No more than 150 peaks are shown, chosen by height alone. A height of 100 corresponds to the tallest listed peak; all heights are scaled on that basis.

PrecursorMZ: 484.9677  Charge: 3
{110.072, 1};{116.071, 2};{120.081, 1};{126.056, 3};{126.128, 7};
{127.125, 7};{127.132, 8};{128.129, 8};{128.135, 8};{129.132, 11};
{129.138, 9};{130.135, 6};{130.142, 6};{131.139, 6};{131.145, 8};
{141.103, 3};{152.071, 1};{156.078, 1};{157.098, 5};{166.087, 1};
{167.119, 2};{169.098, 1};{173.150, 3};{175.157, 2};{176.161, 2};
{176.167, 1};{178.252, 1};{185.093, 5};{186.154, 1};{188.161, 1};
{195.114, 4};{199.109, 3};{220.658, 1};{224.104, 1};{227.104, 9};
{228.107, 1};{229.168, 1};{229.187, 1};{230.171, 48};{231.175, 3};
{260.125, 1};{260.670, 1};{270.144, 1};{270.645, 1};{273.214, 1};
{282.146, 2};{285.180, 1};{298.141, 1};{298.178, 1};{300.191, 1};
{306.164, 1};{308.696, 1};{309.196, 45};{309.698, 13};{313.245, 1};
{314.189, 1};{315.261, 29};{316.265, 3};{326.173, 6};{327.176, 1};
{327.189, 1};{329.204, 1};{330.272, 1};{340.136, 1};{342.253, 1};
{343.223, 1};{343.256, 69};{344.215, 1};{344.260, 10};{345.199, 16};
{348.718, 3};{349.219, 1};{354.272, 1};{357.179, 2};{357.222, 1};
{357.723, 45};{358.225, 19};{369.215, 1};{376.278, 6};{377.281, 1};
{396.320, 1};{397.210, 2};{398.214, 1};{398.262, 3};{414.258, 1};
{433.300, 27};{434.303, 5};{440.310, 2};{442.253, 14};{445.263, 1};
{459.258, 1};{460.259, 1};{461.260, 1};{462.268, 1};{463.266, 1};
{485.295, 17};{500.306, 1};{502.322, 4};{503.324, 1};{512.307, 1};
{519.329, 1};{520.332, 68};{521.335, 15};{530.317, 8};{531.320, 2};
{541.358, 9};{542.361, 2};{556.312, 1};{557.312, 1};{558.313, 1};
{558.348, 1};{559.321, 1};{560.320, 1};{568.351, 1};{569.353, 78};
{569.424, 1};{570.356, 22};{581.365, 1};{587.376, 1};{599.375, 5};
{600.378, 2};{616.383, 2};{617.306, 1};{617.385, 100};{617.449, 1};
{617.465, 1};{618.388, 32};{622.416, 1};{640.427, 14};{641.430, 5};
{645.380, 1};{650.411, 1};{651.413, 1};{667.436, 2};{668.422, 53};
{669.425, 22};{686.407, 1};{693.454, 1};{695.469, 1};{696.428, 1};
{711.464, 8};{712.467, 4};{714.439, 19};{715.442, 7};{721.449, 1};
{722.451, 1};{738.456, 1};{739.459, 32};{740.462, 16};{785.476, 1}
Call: (+229.16)-IPEVAPPSGK(+229.16)
Conf.: very strong, 99%
Alternatives: n/a
Chemical formula: C61[13C]8H115N13[15N]2O18
Theoretical neutral mass: 1451.8754 Da
Error: +4.1 ppm
Explained intensity: 89%
Species: Desulfitobacterium hafniense
Observed mass: 1451.881 Da
Order not shown by the fragments: none
Peak assignments:
  617.385 y4
  569.353 b3
  343.256 b1
  520.332 y3
  668.422 b4
  230.171 intact tag
  309.196 y4 2+
  357.723 y5 2+
  739.459 b5
  618.388 y4 M+1
  315.261 a1
  433.300 y2
  570.356 b3 M+1
  669.425 b4 M+1
  358.225 y5 2+ M+1
  714.439 y5
  740.462 b5 M+1
  521.335 y3 M+1
  640.427 a4
  309.698 y4 2+ M+1
  129.132 reporter
  344.260 b1 M+1
  541.358 a3
  227.104 int PE
  129.138 reporter
  131.145 reporter
  127.132 reporter
  128.135 reporter
  711.464 a5
  128.129 reporter
  715.442 y5 M+1
  127.125 reporter
  126.128 reporter
  326.173 int PEV
  130.135 reporter
  131.139 reporter
  376.278 y1
  130.142 reporter
  641.430 a4 M+1
  599.375 y4-H2O
  185.093 int PS
  157.098 int PS-CO
  434.303 y2 M+1
  502.322 y3-H2O
  195.114 int PP
  712.467 a5 M+1
  231.175 intact tag M+1
  141.103 int AP-CO
  316.265 a1 M+1
  348.718 y5-H2O 2+
  199.109 int PE-CO
  542.361 a3 M+1
  397.210 int PEVA
  440.310 b2
  167.119 int PP-CO
  282.146 int PPS
  600.378 y4-H2O M+1
  169.098 int AP
  349.219 y5-H2O 2+ M+1
  300.191 y4-H2O 2+
  650.411 b4-H2O
  327.176 int PEV M+1
  377.281 y1 M+1
  696.428 y5-H2O
  228.107 int PE M+1
  721.449 b5-H2O
  503.324 y3-H2O M+1
  260.670 y3 2+
  722.451 b5-H2O M+1
  785.476 y6
  398.214 int PEVA M+1
  651.413 b4-H2O M+1

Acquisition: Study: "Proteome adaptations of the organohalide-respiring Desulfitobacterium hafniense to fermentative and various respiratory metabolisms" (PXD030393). The sample derives from Desulfitobacterium hafniense DCB-2. Recorded for this sample: strain: DCB-2; material: cells; extract: OFF-Gel peptide fraction; fraction: 04. The peptides result from digestion with trypsin. Instrument: Orbitrap Fusion Lumos (fragmentation by HCD).